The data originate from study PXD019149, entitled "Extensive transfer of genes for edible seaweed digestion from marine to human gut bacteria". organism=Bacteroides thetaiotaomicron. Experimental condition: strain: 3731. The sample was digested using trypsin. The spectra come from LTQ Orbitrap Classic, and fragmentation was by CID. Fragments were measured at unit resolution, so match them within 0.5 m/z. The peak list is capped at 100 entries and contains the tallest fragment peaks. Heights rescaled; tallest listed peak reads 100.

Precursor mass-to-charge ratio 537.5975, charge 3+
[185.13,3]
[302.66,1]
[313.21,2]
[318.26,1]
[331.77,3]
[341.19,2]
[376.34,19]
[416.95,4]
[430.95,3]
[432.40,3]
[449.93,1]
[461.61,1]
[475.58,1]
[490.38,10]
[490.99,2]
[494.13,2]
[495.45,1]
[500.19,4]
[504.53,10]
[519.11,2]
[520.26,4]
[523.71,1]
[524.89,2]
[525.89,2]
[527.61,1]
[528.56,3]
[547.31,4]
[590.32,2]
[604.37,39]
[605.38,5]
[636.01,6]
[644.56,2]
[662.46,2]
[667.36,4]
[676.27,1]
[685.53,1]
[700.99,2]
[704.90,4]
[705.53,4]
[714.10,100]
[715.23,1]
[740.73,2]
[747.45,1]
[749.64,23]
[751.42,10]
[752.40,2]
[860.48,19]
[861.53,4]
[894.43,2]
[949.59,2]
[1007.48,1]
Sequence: IAGVKEDFFGDNGGGK
Assignment confidence: near certain, 99%
Competing matches: none
Modifications: none
Formula: C71H107N19O24
Monoisotopic mass: 1609.7736 Da
Precursor mass error: -1.8 ppm
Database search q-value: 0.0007
Protein's organism: Bacteroides thetaiotaomicron
Observed mass: 1609.771 Da
Order not fixed by the main ion series: G3-V4, K5-F8, N12-K16
Peak annotations:
m/z 432.40: y5
m/z 547.31: y6
m/z 604.37: y7
m/z 751.42: y8
m/z 376.34: y8^2
m/z 636.01: y12^2
m/z 714.10: y14^2
m/z 749.64: y15^2
m/z 185.13: b2
m/z 341.19: b4
m/z 860.48: b8
m/z 430.95: b8^2
m/z 504.53: b9^2
m/z 605.38: y7 isotope
m/z 752.40: y8 isotope
m/z 861.53: b8 isotope